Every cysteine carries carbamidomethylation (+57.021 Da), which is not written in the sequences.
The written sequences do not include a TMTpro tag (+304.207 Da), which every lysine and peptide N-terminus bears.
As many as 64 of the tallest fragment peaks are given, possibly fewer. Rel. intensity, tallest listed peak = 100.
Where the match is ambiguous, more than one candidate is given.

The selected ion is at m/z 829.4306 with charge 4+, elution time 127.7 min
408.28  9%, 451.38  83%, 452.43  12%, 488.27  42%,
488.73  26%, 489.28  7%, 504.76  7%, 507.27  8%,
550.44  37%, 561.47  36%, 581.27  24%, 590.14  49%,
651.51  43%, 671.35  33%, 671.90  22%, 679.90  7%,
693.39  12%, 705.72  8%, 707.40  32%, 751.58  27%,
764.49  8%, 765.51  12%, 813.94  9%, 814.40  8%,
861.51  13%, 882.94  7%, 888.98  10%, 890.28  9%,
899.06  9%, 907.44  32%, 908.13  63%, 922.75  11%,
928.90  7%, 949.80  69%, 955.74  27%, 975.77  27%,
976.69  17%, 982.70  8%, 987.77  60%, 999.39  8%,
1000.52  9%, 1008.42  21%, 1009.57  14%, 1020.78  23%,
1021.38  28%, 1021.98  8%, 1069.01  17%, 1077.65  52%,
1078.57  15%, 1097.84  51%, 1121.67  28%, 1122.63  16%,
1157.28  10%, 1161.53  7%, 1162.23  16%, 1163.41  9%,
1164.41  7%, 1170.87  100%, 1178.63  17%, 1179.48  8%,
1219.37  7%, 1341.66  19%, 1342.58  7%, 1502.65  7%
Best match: EGDTPGFLGYCPQENALWPNLTVK
Probability: 99%
PTMs: only the fixed ones
Calculated mass: 3313.6938 Da
Explained intensity: 61%
From protein: ABC-type organic anion transporter ABCA8B (Abca8b, Q8K440)
Protein positions: 1352-1375
Organism: Mus musculus
Residues the ladder does not order: E1-T4, P5-G6, P12-A16, P19-N20
Fragment ions:
451.38	y1
452.43	y1 M+1
488.27	y6++
504.76	b7++
550.44	y2
561.47	b8++
651.51	y3
671.35	b10++
707.40	b4
751.58	b11++
764.49	y4
861.51	b6
907.44	y13++
975.77	y6
976.69	y6 M+1
987.77	y14++
1008.42	b7
1009.57	b7 M+1
1021.38	b16++
1077.65	b17++
1097.84	y16++
1121.67	b8
1122.63	b8 M+1
1170.87	b18++
1178.63	b9
1179.48	b9 M+1
1341.66	b10
1342.58	b10 M+1

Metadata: Material from Mus musculus was analysed. The proteins had been digested by trypsin. Tandem mass spectra were obtained on Orbitrap Eclipse by means of CID fragmentation. Expect fragment mass errors of up to 0.5 m/z.